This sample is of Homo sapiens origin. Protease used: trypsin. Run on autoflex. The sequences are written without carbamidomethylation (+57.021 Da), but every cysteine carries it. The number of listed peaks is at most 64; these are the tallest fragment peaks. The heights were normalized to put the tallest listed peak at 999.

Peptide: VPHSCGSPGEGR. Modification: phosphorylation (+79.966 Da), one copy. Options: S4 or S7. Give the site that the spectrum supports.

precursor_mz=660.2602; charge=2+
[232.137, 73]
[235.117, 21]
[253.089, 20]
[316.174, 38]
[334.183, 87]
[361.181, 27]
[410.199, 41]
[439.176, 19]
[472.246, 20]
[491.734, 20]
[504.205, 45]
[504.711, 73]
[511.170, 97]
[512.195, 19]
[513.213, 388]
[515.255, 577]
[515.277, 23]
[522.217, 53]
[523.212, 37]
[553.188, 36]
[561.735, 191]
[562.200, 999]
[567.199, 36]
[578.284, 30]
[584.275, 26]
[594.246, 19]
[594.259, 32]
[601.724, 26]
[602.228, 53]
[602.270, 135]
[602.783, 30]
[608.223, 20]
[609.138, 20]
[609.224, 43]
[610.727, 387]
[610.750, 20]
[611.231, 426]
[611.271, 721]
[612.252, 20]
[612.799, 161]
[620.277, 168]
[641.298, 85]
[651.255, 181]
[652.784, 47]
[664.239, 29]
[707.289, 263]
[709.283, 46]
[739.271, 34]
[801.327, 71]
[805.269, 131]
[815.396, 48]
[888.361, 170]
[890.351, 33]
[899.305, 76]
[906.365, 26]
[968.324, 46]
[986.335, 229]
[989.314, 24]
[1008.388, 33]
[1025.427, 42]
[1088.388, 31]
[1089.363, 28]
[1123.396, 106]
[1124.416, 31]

site: S7 | peptide: VPHSCGS[Phospho]PGEGR. The fragment evidence, y(7) at 739.271 and y(8) at 899.305, agrees with S7 but not with S4.

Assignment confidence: 99%
Annotation: 232.137 y(2) | 361.181 y(3) | 515.255 y(5) | 739.271 y(7) | 899.305 y(8) | 986.335 y(9) | 1123.396 y(10) | 562.200 y(10)++ | 610.727 y(11)++ | 334.183 b(3) | 805.269 b(7) | 1088.388 b(10) | 584.275 y(6)-H3PO4 | 664.239 y(6)-H2O | 641.298 y(7)-H3PO4 | 801.327 y(8)-H3PO4 | 888.361 y(9)-H3PO4 | 968.324 y(9)-H2O | 1025.427 y(10)-H3PO4 | 513.213 y(10)-H3PO4++ | 553.188 y(10)-H2O++ | 561.735 y(11)-H3PO4++ | 601.724 y(11)-H2O++ | 316.174 b(3)-H2O | 707.289 b(7)-H3PO4 | 611.271 prec-H3PO4++ | 651.255 prec-H2O++ | 235.117 int PH | 611.231 y(11)++ M+1